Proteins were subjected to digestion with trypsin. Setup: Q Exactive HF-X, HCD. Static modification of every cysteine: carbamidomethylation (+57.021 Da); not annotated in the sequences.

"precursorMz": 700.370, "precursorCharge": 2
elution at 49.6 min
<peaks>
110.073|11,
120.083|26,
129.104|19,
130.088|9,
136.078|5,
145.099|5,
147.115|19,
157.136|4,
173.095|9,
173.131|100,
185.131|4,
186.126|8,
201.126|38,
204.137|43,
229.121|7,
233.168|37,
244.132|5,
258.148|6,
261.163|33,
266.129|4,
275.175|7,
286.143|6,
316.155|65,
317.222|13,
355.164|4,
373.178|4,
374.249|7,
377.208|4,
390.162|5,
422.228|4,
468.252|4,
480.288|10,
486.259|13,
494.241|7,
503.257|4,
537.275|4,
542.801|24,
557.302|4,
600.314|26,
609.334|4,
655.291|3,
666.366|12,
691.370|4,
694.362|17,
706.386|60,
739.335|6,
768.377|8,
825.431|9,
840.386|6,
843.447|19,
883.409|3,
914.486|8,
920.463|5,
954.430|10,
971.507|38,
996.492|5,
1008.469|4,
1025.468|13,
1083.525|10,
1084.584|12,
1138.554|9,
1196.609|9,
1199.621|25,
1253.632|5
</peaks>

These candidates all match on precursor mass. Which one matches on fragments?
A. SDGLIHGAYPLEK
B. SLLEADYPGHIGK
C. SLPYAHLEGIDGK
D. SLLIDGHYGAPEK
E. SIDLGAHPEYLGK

SIDLGAHPEYLGK (E). b and y ions matched: 5 for A, 9 for B, 7 for C, 5 for D and 23 for E.

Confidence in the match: very high, 99%
Fragment annotation:
147.12: y1
204.14: y2
317.22: y3
480.29: y4
609.33: y5
706.39: y6
843.45: y7
422.23: y7++
914.49: y8
971.51: y9
1084.58: y10
542.80: y10++
1199.62: y11
600.31: y11++
201.13: b2
316.16: b3
486.26: b5
557.30: b6
694.36: b7
920.46: b9
1083.53: b10
1196.61: b11
1253.63: b12
129.10: y1-H2O
130.09: y1-NH3
186.13: y2-H2O
825.43: y7-H2O
468.25: b5-H2O
173.13: a2
666.37: a7
691.37: precursor-H2O++
229.12: internal ID
266.13: internal GAH
286.14: internal DLG
503.26: internal PEYL
110.07: imm. H
136.08: imm. Y